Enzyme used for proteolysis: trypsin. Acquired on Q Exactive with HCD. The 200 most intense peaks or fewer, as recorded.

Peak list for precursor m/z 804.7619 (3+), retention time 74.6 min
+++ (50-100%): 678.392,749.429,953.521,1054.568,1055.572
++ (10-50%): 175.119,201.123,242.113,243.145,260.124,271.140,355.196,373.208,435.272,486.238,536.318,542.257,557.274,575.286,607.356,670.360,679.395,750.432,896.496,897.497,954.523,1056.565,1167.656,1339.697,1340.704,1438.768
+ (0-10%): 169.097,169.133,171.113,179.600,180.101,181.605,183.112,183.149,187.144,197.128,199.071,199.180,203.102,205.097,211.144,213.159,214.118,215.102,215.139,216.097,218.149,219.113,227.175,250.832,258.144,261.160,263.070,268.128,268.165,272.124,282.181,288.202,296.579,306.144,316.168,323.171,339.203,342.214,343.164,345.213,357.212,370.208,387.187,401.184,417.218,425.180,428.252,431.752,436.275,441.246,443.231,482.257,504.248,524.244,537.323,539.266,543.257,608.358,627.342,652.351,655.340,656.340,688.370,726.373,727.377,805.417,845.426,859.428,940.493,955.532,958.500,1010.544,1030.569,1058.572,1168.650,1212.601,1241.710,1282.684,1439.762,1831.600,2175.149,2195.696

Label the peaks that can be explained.
175.12 = y1 +R, 288.20 = y2 +L, 435.27 = y3 +F, 536.32 = y4 +T, 607.36 = y5 +A, 678.39 = y6 +A, 749.43 = y7 +A, 896.50 = y8 +F, 953.52 = y9 +G, 1054.57 = y10 +T, 1167.66 = y11 +I, 1282.68 = y12 +D, 1339.70 = y13 +G, 670.36 = y13++, 1438.77 = y14 +V, 260.12 = b3 +SAT, 373.21 = b4 +L, 242.11 = b3-H2O, 355.20 = b4-H2O, 345.21 = a4, 171.11 = internal LG, 187.14 = internal TL-CO, 197.13 = internal TL-H2O, 205.10 = internal GF, 214.12 = internal GGV, 215.14 = internal TL, 219.11 = internal FA, 261.16 = internal FL, 271.14 = internal GGGV, 272.12 = internal VGD, 306.14 = internal TGF, 387.19 = internal GDIT, 436.28 = y3 isotope, 537.32 = y4 isotope, 608.36 = y5 isotope, 679.40 = y6 isotope, 750.43 = y7 isotope, 897.50 = y8 isotope, 954.52 = y9 isotope, 955.53 = y9 2nd isotope, 1055.57 = y10 isotope, 1168.65 = y11 isotope, 1340.70 = y13 isotope, 1439.76 = y14 isotope

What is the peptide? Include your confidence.
SATLM[Oxidation]ALGGGVVGDITGFAAATFLR
Chance of being right: 99%
Runners-up: -

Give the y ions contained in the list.
y1, y2, y3, y4, y5, y6, y7, y8, y9, y10, y11, y12, y13 and y14.

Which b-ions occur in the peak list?
b3 and b4.